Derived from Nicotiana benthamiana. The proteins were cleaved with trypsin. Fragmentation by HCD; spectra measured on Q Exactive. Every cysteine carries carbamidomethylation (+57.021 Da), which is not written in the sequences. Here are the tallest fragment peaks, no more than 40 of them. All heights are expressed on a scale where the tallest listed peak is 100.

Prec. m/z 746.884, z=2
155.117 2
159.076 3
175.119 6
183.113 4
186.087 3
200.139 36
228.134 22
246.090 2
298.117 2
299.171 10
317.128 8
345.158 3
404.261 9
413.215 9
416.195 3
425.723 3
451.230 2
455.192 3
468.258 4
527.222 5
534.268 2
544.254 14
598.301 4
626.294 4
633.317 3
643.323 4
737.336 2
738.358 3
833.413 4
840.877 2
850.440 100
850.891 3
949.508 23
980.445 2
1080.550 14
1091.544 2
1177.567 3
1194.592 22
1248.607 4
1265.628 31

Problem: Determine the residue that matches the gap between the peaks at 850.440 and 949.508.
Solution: The gap comes to 99.068. The residue that fits is valine (V), residue mass 99.068.

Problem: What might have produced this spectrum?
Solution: NIANMVPAYDKTR, probability 0.99

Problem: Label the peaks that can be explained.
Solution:
850.440 y7
200.139 a2
1265.628 y11
949.508 y8
228.134 b2
1194.592 y10
544.254 b5
1080.550 y9
299.171 b3
413.215 b4
404.261 y3
317.128 int(ANM)
175.119 y1
527.222 b5-NH3
1248.607 y11-NH3
626.294 b6-NH3
643.323 b6
833.413 y7-NH3
425.723 y7 2+
1177.567 y10-NH3
186.087 int(AN)
345.158 int(NMV)
633.317 y11 2+
416.195 int(ANMV)
246.090 int(NM)

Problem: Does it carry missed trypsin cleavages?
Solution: 1 altogether: after K11.